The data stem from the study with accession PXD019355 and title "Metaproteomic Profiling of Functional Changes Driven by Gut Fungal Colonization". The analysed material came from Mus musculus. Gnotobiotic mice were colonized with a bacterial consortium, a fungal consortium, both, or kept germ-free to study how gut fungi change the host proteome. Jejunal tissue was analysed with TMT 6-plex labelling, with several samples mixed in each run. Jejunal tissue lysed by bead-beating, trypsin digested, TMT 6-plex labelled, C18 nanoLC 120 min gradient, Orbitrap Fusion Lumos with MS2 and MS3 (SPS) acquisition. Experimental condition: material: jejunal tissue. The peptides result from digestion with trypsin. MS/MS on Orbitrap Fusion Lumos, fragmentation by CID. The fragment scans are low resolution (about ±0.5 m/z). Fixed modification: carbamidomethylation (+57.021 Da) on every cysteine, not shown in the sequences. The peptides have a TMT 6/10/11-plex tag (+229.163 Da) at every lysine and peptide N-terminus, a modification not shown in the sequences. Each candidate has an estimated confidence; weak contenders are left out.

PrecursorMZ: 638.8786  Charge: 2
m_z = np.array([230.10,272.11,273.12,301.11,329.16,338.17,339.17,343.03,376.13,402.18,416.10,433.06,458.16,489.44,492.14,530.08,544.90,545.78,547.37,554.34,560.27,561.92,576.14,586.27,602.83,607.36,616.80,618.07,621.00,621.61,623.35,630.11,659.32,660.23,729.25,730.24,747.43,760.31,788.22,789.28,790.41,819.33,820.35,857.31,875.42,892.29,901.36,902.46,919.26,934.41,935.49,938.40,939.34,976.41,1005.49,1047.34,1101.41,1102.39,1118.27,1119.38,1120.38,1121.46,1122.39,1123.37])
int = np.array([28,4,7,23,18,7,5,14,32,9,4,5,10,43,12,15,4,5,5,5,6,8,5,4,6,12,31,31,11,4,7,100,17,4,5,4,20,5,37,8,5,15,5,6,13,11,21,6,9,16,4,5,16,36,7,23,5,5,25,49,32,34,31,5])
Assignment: ATQEELK, near certain
Molecular formula: C50[13C]8H99N11[15N]2O18 | Share of listed intensity explained: 45% | Bonds covered: 6 of 6 | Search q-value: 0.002 | Source protein: DnaJ homolog subfamily A member 1 (Dnaja1, P63037) | Protein positions: 17-23 | Specificity: one end was not made by the enzyme | Residues the ladder does not order: none
Fragment matches:
376.13  y1
489.44  y2
618.07  y3
747.43  y4
875.42  y5
976.41  y6
301.11  b1
402.18  b2
530.08  b3
659.32  b4
788.22  b5
901.36  b6
729.25  y4-18
857.31  y5-18
273.12  a1
760.31  a5
630.11  p-18^2+
660.23  b4 isotope
789.28  b5 isotope
902.46  b6 isotope